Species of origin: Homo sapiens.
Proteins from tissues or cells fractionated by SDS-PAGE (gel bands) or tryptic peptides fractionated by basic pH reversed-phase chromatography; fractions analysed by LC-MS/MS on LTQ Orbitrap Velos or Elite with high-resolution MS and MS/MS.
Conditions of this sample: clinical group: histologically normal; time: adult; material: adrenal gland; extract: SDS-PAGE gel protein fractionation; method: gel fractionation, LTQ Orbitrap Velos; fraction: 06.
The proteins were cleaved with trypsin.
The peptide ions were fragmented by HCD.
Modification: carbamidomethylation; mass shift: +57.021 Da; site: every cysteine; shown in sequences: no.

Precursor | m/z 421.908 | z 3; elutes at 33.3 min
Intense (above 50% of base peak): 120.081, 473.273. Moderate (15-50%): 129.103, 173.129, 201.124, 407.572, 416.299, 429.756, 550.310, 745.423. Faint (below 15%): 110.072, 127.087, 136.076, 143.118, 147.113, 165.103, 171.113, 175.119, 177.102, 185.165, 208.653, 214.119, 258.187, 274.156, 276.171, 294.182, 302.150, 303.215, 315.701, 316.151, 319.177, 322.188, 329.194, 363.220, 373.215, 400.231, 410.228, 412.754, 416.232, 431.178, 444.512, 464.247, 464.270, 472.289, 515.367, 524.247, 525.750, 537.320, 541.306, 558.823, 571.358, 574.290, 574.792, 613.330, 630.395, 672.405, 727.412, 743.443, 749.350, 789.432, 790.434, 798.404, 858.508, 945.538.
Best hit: (+43.01)-FKSLDDVIKR - secure
PTMs: carbamylation on the N-terminus
Chemical formula: C56H94N16O17
Calculated mass: 1262.6983 Da
Share of listed intensity explained: 66%
Bonds covered: 9 of 9
Neutral mass: 1262.702 Da
Residues the ladder does not order: none
Assignments:
  120.081 F immonium
  173.129 int SL-CO
  175.119 y1
  201.124 int SL
  208.653 y3(2+)
  258.187 y4(2+)
  302.150 b2-NH3
  303.215 y2
  315.701 y5(2+)
  316.151 int SLD
  319.177 b2
  373.215 y6(2+)
  416.232 precursor-NH3(3+)
  416.299 y3
  429.756 y7(2+)
  431.178 int SLDD
  464.270 y8-H2O(2+)
  473.273 y8(2+)
  515.367 y4
  537.320 y9(2+)
  630.395 y5
  727.412 y6-H2O
  745.423 y6
  749.350 b6
  858.508 y7
  945.538 y8